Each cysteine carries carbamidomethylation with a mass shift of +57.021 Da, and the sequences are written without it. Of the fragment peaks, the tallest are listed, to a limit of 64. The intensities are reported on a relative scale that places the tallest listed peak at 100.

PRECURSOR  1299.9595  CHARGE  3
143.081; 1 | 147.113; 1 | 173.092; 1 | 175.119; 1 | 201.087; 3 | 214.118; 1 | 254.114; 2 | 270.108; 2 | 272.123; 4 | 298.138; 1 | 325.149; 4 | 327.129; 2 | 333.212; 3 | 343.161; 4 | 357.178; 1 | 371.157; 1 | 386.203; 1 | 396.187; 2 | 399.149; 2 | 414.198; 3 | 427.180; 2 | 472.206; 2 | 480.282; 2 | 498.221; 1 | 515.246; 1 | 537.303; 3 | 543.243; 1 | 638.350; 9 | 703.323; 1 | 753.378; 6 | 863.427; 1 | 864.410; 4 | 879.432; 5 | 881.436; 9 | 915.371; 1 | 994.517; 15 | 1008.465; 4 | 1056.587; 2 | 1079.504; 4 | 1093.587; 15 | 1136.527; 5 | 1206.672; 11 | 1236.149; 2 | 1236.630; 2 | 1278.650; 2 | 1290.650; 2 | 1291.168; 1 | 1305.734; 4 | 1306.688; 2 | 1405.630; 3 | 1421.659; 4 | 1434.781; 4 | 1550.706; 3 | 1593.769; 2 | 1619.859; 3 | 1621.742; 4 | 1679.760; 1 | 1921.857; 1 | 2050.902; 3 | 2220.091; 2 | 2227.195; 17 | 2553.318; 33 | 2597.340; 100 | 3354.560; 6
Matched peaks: y1 (147.113) | y3 (333.212) | y4 (480.282) | y5 (537.303) | y6 (638.350) | y7 (753.378) | y8 (881.436) | y9 (994.517) | y10 (1093.587) | y11 (1206.672) | y12 (1305.734) | y13 (1434.781) | y15 (1619.859) | y21 (2220.091) | b2 (201.087) | b3 (272.123) | b4 (343.161) | b5 (414.198) | b6 (543.243) | b11 (1136.527) | b14 (1421.659) | b15 (1550.706) | b16 (1621.742) | y8-H2O (863.427) | y8-NH3 (864.410) | b3-H2O (254.114) | b4-H2O (325.149) | b5-H2O (396.187) | a2 (173.092) | a5 (386.203) | a6 (515.246) | internal AAA (214.118) | internal PGD (270.108) | internal AEP (298.138) | internal GPGD (327.129) | internal QEV (357.178) | internal PGDE (399.149)
Rank 1: EAAAAEPPRENGLDEAGPGDETTGQEVIVIQDTGFSVK
Confidence in the match: 99%
Mods: none
Formula: C165H261N45O64
Precursor mass error: +0.4 ppm
Explained intensity: 41%
Backbone bonds with an ion: 23 of 37
Precursor neutral mass: 3896.857 Da

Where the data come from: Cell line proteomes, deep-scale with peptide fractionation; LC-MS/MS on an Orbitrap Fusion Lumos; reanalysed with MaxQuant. The peptides result from digestion with trypsin. Spectra were acquired on Orbitrap Fusion Lumos.